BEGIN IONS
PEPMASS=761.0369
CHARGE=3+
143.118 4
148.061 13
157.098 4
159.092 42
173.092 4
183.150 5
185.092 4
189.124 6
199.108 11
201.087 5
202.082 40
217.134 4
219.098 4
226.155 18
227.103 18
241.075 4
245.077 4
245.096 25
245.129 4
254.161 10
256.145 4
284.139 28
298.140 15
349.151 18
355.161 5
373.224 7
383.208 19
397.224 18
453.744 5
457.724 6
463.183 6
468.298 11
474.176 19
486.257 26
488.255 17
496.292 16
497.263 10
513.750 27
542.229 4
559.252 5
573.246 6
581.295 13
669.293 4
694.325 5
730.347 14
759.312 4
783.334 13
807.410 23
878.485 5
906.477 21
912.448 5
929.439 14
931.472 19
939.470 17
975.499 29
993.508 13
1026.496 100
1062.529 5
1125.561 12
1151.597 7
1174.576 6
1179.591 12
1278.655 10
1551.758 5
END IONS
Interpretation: RPHDTSLVSWVGSEPM(ox)PEAGL
Certainty: 99%
Could also be: none found
Modifications: oxidation on M16 | Calculated monoisotopic mass: 2280.0845 Da | Mass error: +1.9 ppm | Explained intensity: 35% | Cleavages seen: 10 of 20 | Source protein: Transmembrane protein C16orf54 homolog (Q8C708) | Position in protein: 161-181 | Taxon: Mus musculus | Precursor neutral mass: 2280.089 Da | Order not shown by the fragments: R1-P2, H3-S6, G12-E14, P15-M16, P17-A19, G20-L21
Peak labels: [(189.124, "y(2)"), (486.257, "y(5)"), (730.347, "y(7)"), (254.161, "b(2)"), (694.325, "b(6)"), (807.410, "b(7)"), (906.477, "b(8)"), (453.744, "b(8)²⁺"), (993.508, "b(9)"), (497.263, "b(9)²⁺"), (1179.591, "b(10)"), (1278.655, "b(11)"), (1551.758, "b(14)"), (975.499, "b(9)-H2O"), (488.255, "b(9)-H2O²⁺"), (581.295, "b(10)-H2O²⁺"), (878.485, "a(8)"), (1151.597, "a(10)"), (298.140, "internal-PEA"), (355.161, "internal-PEAG"), (542.229, "internal-PM(ox)PEA"), (159.092, "imm(W)")]

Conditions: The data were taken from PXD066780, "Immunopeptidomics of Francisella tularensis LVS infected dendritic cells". A protease was not used on the sample before the peptides were measured. Measured on Q Exactive.